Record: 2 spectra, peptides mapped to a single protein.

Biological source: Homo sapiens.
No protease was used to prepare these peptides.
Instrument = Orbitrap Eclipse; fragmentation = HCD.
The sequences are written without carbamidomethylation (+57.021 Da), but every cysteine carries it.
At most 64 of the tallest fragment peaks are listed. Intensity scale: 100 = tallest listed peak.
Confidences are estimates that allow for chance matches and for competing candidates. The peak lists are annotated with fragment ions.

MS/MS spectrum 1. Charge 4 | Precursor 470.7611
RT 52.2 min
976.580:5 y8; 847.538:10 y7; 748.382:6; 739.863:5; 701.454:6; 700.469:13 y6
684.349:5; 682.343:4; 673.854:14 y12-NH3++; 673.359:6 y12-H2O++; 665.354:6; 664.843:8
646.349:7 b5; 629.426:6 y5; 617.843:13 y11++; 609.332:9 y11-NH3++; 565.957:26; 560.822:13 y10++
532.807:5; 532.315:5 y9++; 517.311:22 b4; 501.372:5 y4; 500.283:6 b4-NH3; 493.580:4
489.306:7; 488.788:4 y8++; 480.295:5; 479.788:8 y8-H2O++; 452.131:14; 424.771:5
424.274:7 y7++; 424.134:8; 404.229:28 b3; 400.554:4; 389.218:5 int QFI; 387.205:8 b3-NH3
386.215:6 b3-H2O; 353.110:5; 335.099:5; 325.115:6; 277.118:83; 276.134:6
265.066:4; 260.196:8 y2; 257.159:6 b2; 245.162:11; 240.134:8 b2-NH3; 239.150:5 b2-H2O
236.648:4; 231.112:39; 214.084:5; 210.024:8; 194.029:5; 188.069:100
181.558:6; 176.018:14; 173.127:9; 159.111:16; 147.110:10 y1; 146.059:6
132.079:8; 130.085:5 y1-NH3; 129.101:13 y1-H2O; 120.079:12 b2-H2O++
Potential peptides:
* KQFIENGSEFAQKLLK: very strong, 99%

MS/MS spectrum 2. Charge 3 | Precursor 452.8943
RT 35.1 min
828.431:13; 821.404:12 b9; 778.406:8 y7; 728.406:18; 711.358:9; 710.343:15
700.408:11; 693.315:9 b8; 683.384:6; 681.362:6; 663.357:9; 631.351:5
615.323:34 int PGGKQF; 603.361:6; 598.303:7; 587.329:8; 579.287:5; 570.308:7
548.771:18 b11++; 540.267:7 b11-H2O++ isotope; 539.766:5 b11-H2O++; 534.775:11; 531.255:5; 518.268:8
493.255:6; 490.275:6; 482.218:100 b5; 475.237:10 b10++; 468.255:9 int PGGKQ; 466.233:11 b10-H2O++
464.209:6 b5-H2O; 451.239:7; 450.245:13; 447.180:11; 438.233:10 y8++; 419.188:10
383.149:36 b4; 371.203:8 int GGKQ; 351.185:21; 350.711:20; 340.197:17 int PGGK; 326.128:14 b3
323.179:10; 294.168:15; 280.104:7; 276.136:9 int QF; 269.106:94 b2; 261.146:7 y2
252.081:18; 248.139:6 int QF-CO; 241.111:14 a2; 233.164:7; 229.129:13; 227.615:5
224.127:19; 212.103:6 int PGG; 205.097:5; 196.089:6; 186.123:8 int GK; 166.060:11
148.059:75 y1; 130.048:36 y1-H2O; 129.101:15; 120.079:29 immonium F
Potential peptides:
* MHGGVPGGKQFIE: very strong, 99%

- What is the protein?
  Extracellular glycoprotein lacritin (LACRT, Q9GZZ8).

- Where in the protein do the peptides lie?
  MHGGVPGGKQFIE (106-118), KQFIENGSEFAQKLLK (114-129).

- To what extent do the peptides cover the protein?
  In residues: 24 of 138, or 17%.